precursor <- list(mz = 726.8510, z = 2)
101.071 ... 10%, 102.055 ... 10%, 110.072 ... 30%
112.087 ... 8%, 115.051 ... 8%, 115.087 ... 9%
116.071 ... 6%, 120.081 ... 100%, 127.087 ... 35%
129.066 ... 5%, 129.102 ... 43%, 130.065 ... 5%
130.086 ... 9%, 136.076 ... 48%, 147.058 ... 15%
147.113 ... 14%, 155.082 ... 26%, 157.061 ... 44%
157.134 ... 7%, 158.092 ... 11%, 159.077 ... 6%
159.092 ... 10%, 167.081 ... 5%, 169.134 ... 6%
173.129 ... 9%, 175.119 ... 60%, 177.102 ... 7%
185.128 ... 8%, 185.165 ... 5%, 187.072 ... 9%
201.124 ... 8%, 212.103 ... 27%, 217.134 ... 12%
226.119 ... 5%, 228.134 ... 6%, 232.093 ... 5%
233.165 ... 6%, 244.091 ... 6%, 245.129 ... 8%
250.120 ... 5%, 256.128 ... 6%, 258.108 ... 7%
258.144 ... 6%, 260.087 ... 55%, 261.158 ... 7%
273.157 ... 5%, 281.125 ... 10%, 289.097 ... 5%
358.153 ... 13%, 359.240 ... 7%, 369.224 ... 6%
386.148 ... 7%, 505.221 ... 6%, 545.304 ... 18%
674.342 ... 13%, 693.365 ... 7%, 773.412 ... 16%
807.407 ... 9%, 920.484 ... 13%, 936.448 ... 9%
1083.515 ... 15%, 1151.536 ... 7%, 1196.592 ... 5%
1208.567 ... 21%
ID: FPGGC[+71.0371]FVEGEALR [0.75]
Fragment assignments: 102.06 (imm E); 112.09 (imm R-17); 120.08 (imm F); 158.09 (y1-17); 175.12 (y1); 212.10 (int(PGG)); 217.13 (a2); 245.13 (b2); 258.11 (int(GEA)); 289.10 (int(GGC[+71.0371])); 359.24 (y3); 386.15 (int(PGGC[+71.0371])); 545.30 (y5); 674.34 (y6); 773.41 (y7); 920.48 (y8); 1151.54 (y10); 1208.57 (y11)

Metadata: Enzyme used for proteolysis: trypsin. The method of fragmentation was HCD.